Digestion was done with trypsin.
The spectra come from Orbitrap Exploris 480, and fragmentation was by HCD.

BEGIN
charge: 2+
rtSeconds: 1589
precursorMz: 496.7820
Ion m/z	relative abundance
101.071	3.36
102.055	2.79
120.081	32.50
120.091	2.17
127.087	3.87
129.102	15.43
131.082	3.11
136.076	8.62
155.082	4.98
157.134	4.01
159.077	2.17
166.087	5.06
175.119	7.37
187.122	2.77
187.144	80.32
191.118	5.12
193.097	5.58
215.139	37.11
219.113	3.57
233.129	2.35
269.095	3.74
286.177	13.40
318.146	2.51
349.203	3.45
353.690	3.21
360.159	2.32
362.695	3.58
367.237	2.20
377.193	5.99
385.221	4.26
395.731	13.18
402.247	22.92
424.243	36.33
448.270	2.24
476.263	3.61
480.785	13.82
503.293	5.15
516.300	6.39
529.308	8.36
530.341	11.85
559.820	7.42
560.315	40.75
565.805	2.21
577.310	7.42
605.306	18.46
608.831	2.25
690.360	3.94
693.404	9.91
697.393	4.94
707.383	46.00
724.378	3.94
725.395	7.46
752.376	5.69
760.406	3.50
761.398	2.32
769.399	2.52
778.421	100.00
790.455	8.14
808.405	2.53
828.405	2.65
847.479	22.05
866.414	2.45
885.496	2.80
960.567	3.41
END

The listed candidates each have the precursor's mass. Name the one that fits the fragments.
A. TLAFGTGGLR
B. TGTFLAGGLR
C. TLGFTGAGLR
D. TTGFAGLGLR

A: TLAFGTGGLR. Looking at matched b and y ions, we get 8 for A, 3 for B, 3 for C and 3 for D.

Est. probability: 99%
Fragment ions:
778.421 → y8
187.144 → a2
707.383 → y7
560.315 → y6
215.139 → b2
120.081 → F immonium
402.247 → y4
286.177 → b3
175.119 → y1
503.293 → y5
191.118 → internal-AF-CO
385.221 → y4-NH3
690.360 → y7-NH3
219.113 → internal-AF
760.406 → y8-H2O
131.082 → internal-GT-CO
761.398 → y8-NH3
159.077 → internal-GT